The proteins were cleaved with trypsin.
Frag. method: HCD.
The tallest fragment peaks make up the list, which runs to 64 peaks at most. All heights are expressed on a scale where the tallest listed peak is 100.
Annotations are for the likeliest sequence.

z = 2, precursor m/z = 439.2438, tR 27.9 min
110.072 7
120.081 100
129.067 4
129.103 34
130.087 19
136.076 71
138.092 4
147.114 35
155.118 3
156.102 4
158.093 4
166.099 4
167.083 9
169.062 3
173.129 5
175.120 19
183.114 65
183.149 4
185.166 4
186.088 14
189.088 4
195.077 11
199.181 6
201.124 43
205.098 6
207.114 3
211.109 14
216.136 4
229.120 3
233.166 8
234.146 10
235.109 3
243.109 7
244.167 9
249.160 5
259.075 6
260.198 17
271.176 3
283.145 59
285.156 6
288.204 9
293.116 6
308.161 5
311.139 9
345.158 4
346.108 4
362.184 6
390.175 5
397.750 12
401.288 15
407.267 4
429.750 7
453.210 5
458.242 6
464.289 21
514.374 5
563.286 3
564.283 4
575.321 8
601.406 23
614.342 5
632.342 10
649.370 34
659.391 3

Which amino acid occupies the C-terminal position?
Lysine (K).

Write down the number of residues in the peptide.
8 residues in total.

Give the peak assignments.
120.081 F immonium | 129.103 y1-H2O | 130.087 y1-NH3 | 147.114 y1 | 201.124 a2 | 211.109 b2-H2O | 229.120 b2 | 243.109 int. GQG | 260.198 y2 | 285.156 int. VGQ | 407.267 y3 | 453.210 b5-H2O | 464.289 y4 | 575.321 y5-NH3 | 632.342 y6-NH3 | 649.370 y6

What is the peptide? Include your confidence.
1) EVGQGFLK: 0.99

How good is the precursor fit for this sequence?
The error is +2.9 ppm, given a calculated m/z of 439.2425.

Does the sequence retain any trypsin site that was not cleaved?
There are none.